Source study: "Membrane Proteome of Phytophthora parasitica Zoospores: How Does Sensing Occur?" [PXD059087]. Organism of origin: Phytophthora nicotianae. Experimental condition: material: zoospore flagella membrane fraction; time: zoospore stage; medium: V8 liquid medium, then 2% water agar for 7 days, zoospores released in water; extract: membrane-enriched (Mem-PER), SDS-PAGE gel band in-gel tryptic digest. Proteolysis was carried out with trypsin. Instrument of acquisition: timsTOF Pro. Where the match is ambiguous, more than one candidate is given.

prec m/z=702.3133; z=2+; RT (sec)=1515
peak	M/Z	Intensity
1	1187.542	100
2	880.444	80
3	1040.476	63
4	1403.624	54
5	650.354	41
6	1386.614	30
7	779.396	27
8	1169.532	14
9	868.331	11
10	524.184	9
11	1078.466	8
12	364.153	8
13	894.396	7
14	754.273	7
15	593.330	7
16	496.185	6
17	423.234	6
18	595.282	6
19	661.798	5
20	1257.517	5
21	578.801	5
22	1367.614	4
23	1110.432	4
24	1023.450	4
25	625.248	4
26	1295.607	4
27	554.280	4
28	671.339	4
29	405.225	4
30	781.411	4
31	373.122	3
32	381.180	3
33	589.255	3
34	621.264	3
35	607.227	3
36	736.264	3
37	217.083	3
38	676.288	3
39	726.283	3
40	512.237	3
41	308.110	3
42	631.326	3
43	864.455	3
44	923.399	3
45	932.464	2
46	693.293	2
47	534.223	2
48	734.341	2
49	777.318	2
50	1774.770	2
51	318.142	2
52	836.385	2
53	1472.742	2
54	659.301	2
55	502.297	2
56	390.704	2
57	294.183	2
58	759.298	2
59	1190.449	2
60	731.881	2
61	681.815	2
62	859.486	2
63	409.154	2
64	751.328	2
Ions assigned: 294.183 = y2 +FK; 593.330 = y5 +GIE; 650.354 = y6 +G; 779.396 = y7 +E; 880.444 = y8 +T; 1040.476 = y9 +C(cam); 1187.542 = y10 +F; 217.083 = b2 +SE; 364.153 = b3 +F; 524.184 = b4 +C(cam); 754.273 = b6 +TE; 1257.517 = b11; 1023.450 = y9-NH3; 1169.532 = y10-H2O; 607.227 = b5-H2O; 736.264 = b6-H2O; 496.185 = a4; 726.283 = a6; 1403.624 = parent; 308.110 = int FC(cam); 409.154 = int FC(cam)T
Best hit: SEFC(cam)TEGGIEFK [near certain, 99%]
Modifications: carbamidomethylation on C4
Formula: C61H90N14O22S
Error: +3.3 ppm
Neutral mass: 1402.612 Da
Stretches of unproven order: S1-E2, G8-E10